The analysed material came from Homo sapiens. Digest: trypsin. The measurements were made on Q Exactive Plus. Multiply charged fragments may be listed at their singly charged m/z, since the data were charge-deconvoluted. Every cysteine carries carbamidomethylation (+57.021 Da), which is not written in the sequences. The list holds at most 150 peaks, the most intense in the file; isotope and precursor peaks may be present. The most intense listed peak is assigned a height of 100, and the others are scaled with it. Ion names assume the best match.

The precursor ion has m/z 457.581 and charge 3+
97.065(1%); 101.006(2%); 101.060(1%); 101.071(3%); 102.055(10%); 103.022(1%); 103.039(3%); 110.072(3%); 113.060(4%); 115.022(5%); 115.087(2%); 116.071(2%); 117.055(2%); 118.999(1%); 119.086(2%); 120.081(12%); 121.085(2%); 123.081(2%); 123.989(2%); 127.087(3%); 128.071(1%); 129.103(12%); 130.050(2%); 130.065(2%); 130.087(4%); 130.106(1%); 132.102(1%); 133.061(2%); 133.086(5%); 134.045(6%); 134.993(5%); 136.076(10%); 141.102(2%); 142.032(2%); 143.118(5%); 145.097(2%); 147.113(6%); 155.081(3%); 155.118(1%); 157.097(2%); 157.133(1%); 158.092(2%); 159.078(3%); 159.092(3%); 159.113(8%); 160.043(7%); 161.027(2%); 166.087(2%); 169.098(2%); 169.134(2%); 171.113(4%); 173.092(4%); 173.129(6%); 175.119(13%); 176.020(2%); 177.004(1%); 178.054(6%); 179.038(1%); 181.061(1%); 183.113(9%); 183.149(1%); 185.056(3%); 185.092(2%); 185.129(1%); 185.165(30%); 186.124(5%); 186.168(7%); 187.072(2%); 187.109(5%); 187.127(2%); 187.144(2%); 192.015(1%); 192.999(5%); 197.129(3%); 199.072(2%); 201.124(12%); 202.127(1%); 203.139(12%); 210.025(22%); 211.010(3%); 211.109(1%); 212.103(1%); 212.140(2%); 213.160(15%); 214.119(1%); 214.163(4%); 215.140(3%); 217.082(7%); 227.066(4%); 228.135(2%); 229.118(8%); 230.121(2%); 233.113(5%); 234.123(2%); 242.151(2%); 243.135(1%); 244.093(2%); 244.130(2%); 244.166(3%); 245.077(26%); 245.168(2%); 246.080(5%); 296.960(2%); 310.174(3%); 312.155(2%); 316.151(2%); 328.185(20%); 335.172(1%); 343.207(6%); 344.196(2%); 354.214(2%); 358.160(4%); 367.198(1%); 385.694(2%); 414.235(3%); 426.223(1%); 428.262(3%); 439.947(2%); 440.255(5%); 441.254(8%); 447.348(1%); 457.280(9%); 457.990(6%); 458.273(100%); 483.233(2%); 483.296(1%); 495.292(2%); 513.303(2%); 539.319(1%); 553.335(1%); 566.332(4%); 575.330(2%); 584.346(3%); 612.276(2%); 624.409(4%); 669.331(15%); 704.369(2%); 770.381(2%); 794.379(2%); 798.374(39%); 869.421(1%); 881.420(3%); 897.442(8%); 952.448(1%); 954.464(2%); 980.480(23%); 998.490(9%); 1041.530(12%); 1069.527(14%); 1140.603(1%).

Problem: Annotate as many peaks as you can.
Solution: 203.139 y2 +LA; 187.109 b2 +SV; 343.207 b3 +R; 669.331 b6 +PND; 335.172 b6++; 798.374 b7 +E; 897.442 b8 +V; 998.490 b9 +T; 1069.527 b10 +A; 185.129 y2-H2O; 169.098 b2-H2O; 980.480 b9-H2O; 159.113 a2; 770.381 a7; 1041.530 a10; 483.233 int(RPND); 102.055 immonium E

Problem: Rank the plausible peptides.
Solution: SVRPNDEVTAVLA [almost certain, 99%]

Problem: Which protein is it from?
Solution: Prolactin-inducible protein (PIP, P12273), residues 45 to 57.